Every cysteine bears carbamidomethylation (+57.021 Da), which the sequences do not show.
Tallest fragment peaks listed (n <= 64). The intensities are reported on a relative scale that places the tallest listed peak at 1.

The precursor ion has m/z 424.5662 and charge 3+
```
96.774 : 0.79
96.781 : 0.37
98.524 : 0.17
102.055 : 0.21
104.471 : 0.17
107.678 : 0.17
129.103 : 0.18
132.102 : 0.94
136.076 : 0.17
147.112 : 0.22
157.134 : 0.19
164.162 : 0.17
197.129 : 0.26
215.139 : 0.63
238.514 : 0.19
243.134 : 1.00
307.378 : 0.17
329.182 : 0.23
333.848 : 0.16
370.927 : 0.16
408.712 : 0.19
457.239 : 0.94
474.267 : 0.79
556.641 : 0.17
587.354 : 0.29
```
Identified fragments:
mz,ion
102.06,a1
129.10,y1-H2O
147.11,y1
215.14,a2
243.13,b2
329.18,y3-NH3
457.24,y4-NH3
474.27,y4
587.35,y5
Possible identities: {"EILEEALQQAK": "probable, 90%"}
Modifications: none | Calculated monoisotopic mass: 1270.6769 Da | Error: -0.1 ppm | Matched intensity: 50% | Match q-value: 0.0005 | Protein match: Polyribonucleotide nucleotidyltransferase (pnp, P50849) | Stretches of unproven order: E1-I2, L3-A6, Q8-A10

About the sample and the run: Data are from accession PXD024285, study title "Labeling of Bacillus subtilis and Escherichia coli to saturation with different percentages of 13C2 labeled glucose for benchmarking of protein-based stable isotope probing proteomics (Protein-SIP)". The study's record names Escherichia coli and Bacillus subtilis subsp. subtilis 6051-HGW. Digestion was done with trypsin. Which instrument and fragmentation? Q Exactive Plus and HCD.